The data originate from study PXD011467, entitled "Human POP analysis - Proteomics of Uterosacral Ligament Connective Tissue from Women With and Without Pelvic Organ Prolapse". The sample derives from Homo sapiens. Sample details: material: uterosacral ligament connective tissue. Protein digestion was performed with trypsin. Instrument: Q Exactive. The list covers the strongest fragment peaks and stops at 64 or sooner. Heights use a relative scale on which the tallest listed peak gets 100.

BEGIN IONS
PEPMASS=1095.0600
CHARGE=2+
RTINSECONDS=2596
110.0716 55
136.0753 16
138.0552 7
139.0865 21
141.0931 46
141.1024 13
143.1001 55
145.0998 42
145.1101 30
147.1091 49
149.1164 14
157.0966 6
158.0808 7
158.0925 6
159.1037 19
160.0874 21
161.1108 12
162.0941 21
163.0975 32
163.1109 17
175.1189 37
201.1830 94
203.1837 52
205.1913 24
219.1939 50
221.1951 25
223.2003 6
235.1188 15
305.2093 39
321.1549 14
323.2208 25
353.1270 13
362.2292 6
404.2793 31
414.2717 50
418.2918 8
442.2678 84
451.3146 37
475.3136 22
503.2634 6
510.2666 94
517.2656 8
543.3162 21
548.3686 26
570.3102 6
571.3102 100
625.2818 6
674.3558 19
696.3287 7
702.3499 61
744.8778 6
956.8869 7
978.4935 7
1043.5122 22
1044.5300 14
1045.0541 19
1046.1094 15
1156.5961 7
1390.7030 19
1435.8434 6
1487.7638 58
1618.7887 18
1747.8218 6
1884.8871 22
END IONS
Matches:
1. [iTRAQ8plex]-HEMPPHIYAIADTAYR: 99%
Modifications: an iTRAQ 8-plex tag on the N-terminus
Error: +0.6 ppm
Share of listed intensity explained: 44%
Bonds covered: 10 of 15
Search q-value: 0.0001
Protein's organism: Homo sapiens
Assignments: 571.3102 = b2; 510.2666 = y4; 442.2678 = b1; 702.3499 = b3; 1487.7638 = y13; 110.0716 = immonium H; 414.2717 = a1; 305.2093 = tag ion; 175.1189 = y1; 1043.5122 = y9; 543.3162 = a2; 1390.7030 = y12; 674.3558 = a3; 1618.7887 = y14; 136.0753 = immonium Y; 235.1188 = PH internal; 321.1549 = y2-NH3; 696.3287 = y6; 1156.5961 = y10; 625.2818 = y5; 1747.8218 = y15; 158.0925 = y1-NH3